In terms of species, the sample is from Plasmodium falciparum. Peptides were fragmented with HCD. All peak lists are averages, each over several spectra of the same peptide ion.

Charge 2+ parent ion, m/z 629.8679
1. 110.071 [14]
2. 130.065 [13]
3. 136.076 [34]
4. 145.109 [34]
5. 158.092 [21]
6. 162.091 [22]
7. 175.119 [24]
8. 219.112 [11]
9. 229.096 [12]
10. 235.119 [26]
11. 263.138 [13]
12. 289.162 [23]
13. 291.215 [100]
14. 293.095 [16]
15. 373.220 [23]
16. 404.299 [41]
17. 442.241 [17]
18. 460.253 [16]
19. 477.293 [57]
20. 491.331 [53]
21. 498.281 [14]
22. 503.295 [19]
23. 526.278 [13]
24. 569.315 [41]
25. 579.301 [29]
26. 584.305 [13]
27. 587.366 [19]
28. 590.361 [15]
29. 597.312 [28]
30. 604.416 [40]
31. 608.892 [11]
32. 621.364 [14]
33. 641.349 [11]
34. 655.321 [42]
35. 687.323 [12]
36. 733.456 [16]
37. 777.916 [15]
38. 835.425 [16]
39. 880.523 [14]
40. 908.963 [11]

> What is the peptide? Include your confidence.
(+144.10)-SFFEISLK(+144.10) (firm)

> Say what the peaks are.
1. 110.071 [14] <?>
2. 130.065 [13] <?>
3. 136.076 [34] <?>
4. 145.109 [34] <intact tag>
5. 158.092 [21] <?>
6. 162.091 [22] <?>
7. 175.119 [24] <?>
8. 219.112 [11] <?>
9. 229.096 [12] <?>
10. 235.119 [26] <?>
11. 263.138 [13] <?>
12. 289.162 [23] <?>
13. 291.215 [100] <y1>
14. 293.095 [16] <?>
15. 373.220 [23] <?>
16. 404.299 [41] <y2>
17. 442.241 [17] <?>
18. 460.253 [16] <?>
19. 477.293 [57] <?>
20. 491.331 [53] <y3>
21. 498.281 [14] <a3>
22. 503.295 [19] <?>
23. 526.278 [13] <b3>
24. 569.315 [41] <?>
25. 579.301 [29] <?>
26. 584.305 [13] <?>
27. 587.366 [19] <?>
28. 590.361 [15] <?>
29. 597.312 [28] <?>
30. 604.416 [40] <y4>
31. 608.892 [11] <?>
32. 621.364 [14] <?>
33. 641.349 [11] <?>
34. 655.321 [42] <b4>
35. 687.323 [12] <?>
36. 733.456 [16] <y5>
37. 777.916 [15] <?>
38. 835.425 [16] <?>
39. 880.523 [14] <y6>
40. 908.963 [11] <?>